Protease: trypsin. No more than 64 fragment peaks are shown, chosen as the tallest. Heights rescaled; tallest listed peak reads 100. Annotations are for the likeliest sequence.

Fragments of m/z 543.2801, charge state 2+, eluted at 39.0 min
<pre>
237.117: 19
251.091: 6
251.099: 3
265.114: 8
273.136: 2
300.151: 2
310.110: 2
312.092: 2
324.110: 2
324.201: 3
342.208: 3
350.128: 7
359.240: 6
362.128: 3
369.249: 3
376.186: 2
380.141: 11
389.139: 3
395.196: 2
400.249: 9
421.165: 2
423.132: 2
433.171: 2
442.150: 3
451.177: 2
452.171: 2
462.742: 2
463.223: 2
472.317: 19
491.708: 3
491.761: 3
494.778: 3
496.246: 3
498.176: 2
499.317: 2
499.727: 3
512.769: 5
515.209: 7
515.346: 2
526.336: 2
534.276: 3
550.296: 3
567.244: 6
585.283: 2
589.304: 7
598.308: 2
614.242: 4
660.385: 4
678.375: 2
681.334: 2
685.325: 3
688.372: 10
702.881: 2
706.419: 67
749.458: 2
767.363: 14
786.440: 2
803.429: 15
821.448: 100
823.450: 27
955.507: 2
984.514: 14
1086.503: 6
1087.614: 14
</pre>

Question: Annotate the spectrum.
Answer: b2 at 265.11; y3-17 at 342.21; y3 at 359.24; b3-18 at 362.13; int. AIAL at 369.25; b3 at 380.14; y4 at 472.32; y5-17 at 526.34; prec-18^2+ at 534.28; b5 at 614.24; y6 at 706.42; y7-18 at 803.43; y7 at 821.45; y8 at 984.51

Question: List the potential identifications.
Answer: {"TYDYAIALR": "confident, 99%"}

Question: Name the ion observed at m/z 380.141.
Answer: m/z: 380.141 | Ion: b3 | Description: the first 3 residues (TYD), charge 1+

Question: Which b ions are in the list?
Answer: b2, b3 and b5.

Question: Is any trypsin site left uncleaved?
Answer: There are none.

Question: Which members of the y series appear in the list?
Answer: y3, y4, y6, y7 and y8.